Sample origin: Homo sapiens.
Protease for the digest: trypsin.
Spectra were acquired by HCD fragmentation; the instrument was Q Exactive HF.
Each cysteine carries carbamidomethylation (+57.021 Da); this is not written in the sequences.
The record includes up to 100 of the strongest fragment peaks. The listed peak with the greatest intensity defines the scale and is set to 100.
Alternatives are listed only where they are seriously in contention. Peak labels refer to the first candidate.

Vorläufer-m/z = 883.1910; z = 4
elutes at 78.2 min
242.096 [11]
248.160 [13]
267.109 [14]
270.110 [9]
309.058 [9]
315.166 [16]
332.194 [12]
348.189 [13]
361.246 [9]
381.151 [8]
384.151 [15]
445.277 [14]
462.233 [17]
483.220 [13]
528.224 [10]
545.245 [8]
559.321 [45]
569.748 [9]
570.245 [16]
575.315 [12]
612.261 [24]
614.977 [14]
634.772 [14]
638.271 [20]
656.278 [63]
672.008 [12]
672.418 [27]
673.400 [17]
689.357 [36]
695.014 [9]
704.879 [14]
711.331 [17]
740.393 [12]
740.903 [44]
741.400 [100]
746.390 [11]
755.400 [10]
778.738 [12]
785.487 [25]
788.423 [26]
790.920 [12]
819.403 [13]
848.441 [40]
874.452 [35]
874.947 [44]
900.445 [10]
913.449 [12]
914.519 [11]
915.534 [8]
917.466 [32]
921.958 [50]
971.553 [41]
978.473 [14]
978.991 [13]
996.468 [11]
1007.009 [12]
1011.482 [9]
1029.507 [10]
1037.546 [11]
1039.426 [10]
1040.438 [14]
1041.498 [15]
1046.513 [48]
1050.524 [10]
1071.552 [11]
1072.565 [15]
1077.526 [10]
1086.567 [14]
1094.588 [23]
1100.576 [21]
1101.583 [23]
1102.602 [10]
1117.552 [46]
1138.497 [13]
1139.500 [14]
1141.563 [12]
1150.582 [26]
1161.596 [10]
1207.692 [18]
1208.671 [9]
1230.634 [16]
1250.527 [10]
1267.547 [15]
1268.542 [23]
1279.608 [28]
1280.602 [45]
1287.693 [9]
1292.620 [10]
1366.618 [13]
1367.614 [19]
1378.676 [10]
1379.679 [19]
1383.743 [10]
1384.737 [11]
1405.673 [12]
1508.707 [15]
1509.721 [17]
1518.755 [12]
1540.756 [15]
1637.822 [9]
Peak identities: 348.189 = y(4), 462.233 = y(5), 575.315 = y(6), 614.977 = b(17)+++, 689.357 = y(7), 704.879 = b(13)++, 746.390 = b(14)-H2O++, 755.400 = b(14)++, 788.423 = y(8), 790.920 = b(15)++, 848.441 = b(16)++, 900.445 = y(9)-NH3, 913.449 = b(17)-NH3++, 917.466 = y(9), 921.958 = b(17)++, 1007.009 = b(19)++, 1046.513 = y(10), 1050.524 = b(20)++, 1077.526 = b(21)-NH3++, 1117.552 = y(11), 1141.563 = b(22)-H2O++, 1150.582 = b(22)++, 1230.634 = y(12)
Peptide call: TIGTKPVAHIDQFTADM(ox)LGSAELAEEVNLNGSGK
Probability correct: 90%
Alternatives: nothing close
Modified residues: oxidation on M17
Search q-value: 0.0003
Taxon: Homo sapiens
Order not fixed by the main ion series: T1-F13, L18-G19, A21-E22, G31-K34